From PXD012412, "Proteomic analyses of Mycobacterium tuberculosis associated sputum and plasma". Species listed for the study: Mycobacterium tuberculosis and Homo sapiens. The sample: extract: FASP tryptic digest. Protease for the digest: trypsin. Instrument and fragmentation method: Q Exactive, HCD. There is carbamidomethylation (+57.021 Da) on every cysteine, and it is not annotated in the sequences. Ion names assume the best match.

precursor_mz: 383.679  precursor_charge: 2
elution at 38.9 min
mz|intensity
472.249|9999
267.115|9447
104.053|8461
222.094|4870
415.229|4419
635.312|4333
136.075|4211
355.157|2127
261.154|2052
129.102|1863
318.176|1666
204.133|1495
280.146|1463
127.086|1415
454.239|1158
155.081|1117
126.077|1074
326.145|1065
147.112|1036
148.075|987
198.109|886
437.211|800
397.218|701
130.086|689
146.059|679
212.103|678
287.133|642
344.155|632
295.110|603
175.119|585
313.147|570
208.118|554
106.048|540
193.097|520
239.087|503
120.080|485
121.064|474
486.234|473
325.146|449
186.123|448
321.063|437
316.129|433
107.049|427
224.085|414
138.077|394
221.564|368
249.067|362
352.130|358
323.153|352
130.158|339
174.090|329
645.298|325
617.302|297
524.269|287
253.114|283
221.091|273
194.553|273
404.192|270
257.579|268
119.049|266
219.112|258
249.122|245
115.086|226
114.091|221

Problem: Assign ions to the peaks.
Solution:
mz,ion
147.112,y1+ +K
204.133,y2+ +G
261.154,y3+ +G
318.176,y4+ +G
415.229,y5+ +P
208.118,y5++
472.249,y6+ +G
635.312,y7+ +Y
295.110,b2+ +MY
352.130,b3+ +G
129.102,y1-H2O+
130.086,y1-NH3+
186.123,y2-H2O+
267.115,a2+
127.086,internal GP-CO
155.081,internal GP
193.097,internal YG-CO
212.103,internal GPG
221.091,internal YG
104.053,Imm-M
136.075,Imm-Y

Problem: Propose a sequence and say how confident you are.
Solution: {"MYGPGGGK": "99%"}